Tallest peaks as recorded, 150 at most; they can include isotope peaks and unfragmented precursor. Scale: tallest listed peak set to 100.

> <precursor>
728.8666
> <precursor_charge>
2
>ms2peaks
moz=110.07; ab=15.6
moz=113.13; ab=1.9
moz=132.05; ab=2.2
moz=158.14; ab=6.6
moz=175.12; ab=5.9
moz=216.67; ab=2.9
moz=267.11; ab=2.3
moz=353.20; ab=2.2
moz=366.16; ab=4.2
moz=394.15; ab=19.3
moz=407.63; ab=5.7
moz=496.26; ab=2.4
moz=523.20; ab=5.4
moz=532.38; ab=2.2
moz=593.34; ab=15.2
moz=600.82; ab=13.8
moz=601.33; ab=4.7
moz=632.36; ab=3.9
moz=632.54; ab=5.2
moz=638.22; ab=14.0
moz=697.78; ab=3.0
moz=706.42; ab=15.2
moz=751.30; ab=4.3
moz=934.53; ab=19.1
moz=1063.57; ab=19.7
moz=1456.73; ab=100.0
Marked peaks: imm(H) 110.07, y1 175.12, internal HE 267.11, a3 366.16, b3 394.15, b4 523.20, y5 593.34, y10²⁺ 600.82, y10²⁺ iso1 601.33, b5 638.22, y6 706.42, b6 751.30, y8 934.53, y9 1063.57
Assignment: C(+39.99)IHEDLLGLTFR (fair, 75%); else something unlisted (speculative, 25%)

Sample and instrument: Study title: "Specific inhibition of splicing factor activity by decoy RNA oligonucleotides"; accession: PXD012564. Material from Homo sapiens was analysed. Experimental condition: strain: HEK293; material: nuclear extract; extract: biotinylated RNA oligonucleotide pull-down. Proteolysis was carried out with trypsin. Tandem mass spectra were obtained on Q Exactive. The peak lists were processed by MaxQuant, which moves fragments of known charge to their 1+ m/z.